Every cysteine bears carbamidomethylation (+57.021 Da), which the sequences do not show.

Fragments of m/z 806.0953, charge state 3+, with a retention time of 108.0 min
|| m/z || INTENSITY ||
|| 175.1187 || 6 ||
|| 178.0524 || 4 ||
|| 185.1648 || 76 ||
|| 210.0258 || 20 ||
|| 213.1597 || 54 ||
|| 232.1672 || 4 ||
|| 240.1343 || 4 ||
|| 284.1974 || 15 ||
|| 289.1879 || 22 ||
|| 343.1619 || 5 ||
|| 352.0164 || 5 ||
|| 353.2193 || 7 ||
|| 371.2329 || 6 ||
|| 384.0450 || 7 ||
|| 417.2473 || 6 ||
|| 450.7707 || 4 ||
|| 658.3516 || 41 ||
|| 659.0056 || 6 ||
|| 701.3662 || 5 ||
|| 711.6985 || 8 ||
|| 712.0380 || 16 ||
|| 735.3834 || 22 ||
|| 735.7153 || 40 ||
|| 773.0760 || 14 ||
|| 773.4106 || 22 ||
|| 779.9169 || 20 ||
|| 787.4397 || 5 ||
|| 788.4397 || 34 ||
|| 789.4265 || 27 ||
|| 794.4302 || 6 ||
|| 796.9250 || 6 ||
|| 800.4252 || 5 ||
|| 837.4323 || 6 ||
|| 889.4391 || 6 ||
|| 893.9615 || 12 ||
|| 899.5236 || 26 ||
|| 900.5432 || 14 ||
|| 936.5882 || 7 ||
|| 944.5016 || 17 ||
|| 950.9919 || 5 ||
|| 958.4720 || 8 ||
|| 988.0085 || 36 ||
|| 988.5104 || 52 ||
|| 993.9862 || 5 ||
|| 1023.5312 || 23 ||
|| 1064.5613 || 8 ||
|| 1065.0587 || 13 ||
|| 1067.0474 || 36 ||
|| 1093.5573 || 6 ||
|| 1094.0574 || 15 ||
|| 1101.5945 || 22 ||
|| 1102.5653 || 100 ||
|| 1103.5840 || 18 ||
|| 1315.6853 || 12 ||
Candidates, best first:
1. VLASASTLDKDLREGATGNIDAAK (fairly high, 90%)
Intensity explained: 75% | Taxon: Pseudomonas aeruginosa | Observed mass: 2415.264 Da | Order not shown by the fragments: K10-D11, L12-D21, A22-K24
Explained peaks:
ion	m/z
y3	289.1879
y13	1315.6853
y13²⁺	658.3516
y15²⁺	779.9169
y16²⁺	837.4323
y17²⁺	893.9615
y18²⁺	944.5016
y19²⁺	988.0085
y20²⁺	1023.5312
y21²⁺	1067.0474
y21³⁺	711.6985
y22²⁺	1102.5653
y22³⁺	735.3834
y23³⁺	773.0760
b2	213.1597
b3	284.1974
b4	371.2329
b11	1101.5945
b21²⁺	1064.5613
y22-H2O²⁺	1093.5573
y22-NH3²⁺	1094.0574
b4-H2O	353.2193
a2	185.1648
precursor-NH3³⁺	800.4252
NID internal	343.1619
y21³⁺ 13C	712.0380
y22³⁺ 13C	735.7153
y23³⁺ 13C	773.4106
y19²⁺ 13C	988.5104
b21²⁺ 13C	1065.0587

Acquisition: In terms of species, the sample is from Pseudomonas aeruginosa PAO1. The protease here was trypsin. Note that the instrument was Q Exactive.